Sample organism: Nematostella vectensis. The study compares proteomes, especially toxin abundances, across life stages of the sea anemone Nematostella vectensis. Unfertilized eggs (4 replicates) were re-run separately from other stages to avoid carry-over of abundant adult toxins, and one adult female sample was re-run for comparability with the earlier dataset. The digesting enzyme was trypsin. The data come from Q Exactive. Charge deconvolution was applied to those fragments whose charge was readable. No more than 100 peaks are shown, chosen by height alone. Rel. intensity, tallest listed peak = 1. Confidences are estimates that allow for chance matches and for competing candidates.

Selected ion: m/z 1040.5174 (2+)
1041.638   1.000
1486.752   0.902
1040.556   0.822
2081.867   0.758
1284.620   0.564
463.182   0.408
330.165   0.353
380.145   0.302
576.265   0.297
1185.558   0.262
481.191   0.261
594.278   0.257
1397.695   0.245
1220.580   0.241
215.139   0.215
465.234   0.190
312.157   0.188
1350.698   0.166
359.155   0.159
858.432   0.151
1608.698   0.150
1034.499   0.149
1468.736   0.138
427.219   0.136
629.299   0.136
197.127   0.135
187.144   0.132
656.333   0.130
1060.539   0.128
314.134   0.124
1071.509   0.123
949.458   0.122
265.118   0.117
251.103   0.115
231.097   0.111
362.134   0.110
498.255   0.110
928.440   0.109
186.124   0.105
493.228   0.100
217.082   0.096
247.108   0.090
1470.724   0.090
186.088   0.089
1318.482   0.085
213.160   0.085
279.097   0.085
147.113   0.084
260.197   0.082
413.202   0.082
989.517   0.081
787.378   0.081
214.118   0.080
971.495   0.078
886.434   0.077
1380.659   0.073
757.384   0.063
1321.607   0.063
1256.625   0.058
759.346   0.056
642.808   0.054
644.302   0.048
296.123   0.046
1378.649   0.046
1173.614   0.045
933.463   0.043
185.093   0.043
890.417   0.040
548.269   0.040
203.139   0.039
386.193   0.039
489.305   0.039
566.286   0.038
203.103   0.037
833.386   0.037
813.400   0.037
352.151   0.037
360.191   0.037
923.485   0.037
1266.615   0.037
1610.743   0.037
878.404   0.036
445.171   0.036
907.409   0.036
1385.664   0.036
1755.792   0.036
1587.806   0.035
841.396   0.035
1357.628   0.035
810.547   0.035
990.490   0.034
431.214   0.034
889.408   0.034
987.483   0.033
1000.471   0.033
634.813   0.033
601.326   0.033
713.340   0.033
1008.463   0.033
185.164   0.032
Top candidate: ITDYTPSELAMKENANVLA
Assignment confidence: very high, 99%
Alternatives: none close
Modified residues: none | Elemental formula: C90H146N22O32S | Mass error: +0.4 ppm | Share of listed intensity explained: 36% | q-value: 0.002 | Protein's organism: Nematostella vectensis | Measured neutral mass: 2079.020 Da
Peak assignments:
203.139: y2+
601.326: y6+
989.517: y9+
1060.539: y10+
1173.614: y11+
1486.752: y14+
1587.806: y15+
933.463: y17++
215.139: b2+
330.165: b3+
493.228: b4+
594.278: b5+
907.409: b8+
713.340: y7-NH3+
971.495: y9-H2O+
1468.736: y14-H2O+
197.127: b2-H2O+
312.157: b3-H2O+
576.265: b5-H2O+
889.408: b8-H2O+
987.483: b18-NH3++
187.144: a2+
465.234: a4+
296.123: int PSE-H2O
314.134: int PSE
362.134: int TDY-H2O
380.145: int TDY
427.219: int PSEL
481.191: int TDYT
498.255: int PSELA
629.299: int PSELAM